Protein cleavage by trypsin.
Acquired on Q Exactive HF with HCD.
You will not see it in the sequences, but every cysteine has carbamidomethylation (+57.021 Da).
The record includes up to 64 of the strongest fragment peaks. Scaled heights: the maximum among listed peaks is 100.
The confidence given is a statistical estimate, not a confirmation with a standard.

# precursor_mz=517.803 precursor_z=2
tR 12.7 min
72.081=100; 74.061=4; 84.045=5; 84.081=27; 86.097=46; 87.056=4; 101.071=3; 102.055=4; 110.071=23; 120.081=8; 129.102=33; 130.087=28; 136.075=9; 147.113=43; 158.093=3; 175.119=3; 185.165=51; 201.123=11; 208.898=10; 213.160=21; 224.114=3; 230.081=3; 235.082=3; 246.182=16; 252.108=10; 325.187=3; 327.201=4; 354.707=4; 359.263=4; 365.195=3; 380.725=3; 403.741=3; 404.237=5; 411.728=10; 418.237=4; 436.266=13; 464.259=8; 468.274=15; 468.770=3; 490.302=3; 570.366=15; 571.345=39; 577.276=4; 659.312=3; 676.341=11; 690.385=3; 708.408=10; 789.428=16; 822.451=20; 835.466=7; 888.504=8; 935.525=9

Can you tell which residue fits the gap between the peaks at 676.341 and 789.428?
Observed 113.087, residue mass 113.084, matched to leucine or isoleucine (L/I).

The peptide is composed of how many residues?
Number of residues: 9.

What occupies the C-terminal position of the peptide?
K (lysine).

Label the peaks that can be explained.
72.081 -> immonium V; 84.081 -> immonium K-NH3; 86.097 -> immonium L/I; 87.056 -> immonium N; 110.071 -> immonium H; 129.102 -> y1-H2O; 130.087 -> y1-NH3; 147.113 -> y1; 185.165 -> a2; 213.160 -> b2; 224.114 -> internal-NH-CO; 246.182 -> y2; 252.108 -> internal-NH; 327.201 -> b3; 354.707 -> y6^2+; 359.263 -> y3; 365.195 -> internal-LNH; 411.728 -> y7^2+; 436.266 -> a4; 464.259 -> b4; 468.274 -> y8^2+; 571.345 -> y5; 659.312 -> b6-NH3; 676.341 -> b6; 708.408 -> y6; 789.428 -> b7; 822.451 -> y7; 888.504 -> b8; 935.525 -> y8

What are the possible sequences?
VLNHPN(deam)IVK [98%]

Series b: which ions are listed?
b2, b3, b4, b6, b7 and b8.

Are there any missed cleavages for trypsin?
No, none.

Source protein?
Serine/threonine-protein kinase MARK2 (MARK2, Q7KZI7), residues 106 to 114.

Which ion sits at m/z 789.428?
The signal at m/z 789.428 is annotated b7: the first 7 residues (VLNHPNI), charge 1+.